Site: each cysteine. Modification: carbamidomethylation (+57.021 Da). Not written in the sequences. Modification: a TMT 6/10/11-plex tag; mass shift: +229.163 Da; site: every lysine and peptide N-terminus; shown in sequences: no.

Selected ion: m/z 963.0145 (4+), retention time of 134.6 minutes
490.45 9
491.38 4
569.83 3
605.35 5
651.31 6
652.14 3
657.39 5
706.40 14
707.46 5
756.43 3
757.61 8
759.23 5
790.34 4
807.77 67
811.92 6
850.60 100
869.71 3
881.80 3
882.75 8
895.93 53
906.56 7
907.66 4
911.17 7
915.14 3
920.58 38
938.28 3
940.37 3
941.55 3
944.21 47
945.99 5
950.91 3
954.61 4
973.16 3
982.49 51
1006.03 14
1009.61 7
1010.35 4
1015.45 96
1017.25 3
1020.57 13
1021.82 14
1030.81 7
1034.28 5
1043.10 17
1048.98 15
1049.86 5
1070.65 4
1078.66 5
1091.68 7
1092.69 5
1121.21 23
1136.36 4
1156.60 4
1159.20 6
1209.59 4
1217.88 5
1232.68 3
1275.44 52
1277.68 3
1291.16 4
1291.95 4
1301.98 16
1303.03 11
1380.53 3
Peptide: IANEVLASELYKPMHDYDPLANVTTDNK
Confidence: 99%
Molecular formula: C163[13C]12H277N38[15N]3O53S
Calculated monoisotopic mass: 3848.0275 Da
Matched intensity: 54%
Cleavages seen: 14 of 27
Protein: DNA-directed RNA polymerase subunit (PAPYR_1199, A0ABQ8UWU1)
Measured neutral mass: 3848.029 Da
Residues the ladder does not order: I1-E4, A7-E9, L10-K12, P13-D16, Y17-D18, P19-L20, N27-K28
Interpreted peaks: y2 at 490.45, y2 13C at 491.38, y3 at 605.35, b4 at 657.39, y4 at 706.40, y4 13C at 707.46, b5 at 756.43, b16 3+ at 757.61, y5 at 807.77, b18 3+ at 850.60, b6 at 869.71, b12 2+ at 895.93, y6 at 906.56, y6 13C at 907.66, b20 3+ at 920.58, b13 2+ or b21 3+ at 944.21, y7 at 1020.57, y16-H2O 2+ at 1021.82, y16 2+ at 1030.81, b24 3+ at 1048.98, y8 at 1091.68, y8 13C at 1092.69, b9 at 1156.60, y10 at 1301.98, y10 13C at 1303.03

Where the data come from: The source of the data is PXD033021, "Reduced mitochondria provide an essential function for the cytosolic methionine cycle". The sample was obtained from Paratrimastix pyriformis. Protein cleavage by trypsin. These are CID spectra acquired on Orbitrap Fusion. Expect fragment mass errors of up to 0.5 m/z.